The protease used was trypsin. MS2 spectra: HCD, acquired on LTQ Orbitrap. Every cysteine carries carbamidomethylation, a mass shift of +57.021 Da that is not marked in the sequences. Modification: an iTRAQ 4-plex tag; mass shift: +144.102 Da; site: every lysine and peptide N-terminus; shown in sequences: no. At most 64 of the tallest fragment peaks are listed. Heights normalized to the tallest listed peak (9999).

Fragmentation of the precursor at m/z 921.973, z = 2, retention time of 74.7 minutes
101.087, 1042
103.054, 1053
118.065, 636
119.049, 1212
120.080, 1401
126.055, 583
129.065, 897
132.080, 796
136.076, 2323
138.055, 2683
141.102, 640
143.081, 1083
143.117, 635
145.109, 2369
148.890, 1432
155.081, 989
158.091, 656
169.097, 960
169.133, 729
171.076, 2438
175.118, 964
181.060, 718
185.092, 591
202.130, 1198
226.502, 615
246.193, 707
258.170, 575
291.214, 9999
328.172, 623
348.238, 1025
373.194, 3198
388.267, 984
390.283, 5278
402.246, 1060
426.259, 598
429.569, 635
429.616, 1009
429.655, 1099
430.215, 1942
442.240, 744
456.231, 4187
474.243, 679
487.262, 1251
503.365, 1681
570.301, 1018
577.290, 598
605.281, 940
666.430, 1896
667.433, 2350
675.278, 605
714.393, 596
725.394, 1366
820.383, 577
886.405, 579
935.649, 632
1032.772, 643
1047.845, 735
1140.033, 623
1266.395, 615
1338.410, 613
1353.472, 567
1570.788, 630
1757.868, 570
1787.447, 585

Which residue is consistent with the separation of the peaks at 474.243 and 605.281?
Subtraction gives 131.038, which matches the residue mass of methionine (M) (131.040).

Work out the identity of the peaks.
291.214 is y1, 390.283 is y2, 503.365 is y3, 666.430 is y4, 202.130 is b1, 373.194 is b3, 474.243 is b4, 605.281 is b5, 456.231 is b4-H2O, 577.290 is a5, 136.076 is imm Y, 145.109 is whole tag

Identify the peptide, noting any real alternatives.
GGNTMTGDAIDYLVK
Assignment confidence: 0.99

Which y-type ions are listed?
y1, y2, y3 and y4.

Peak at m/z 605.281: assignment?
m/z: 605.281 | Ion: b5 | Description: the first 5 residues (GGNTM), charge 1+

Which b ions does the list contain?
b1, b3, b4 and b5.

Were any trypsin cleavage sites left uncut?
Zero.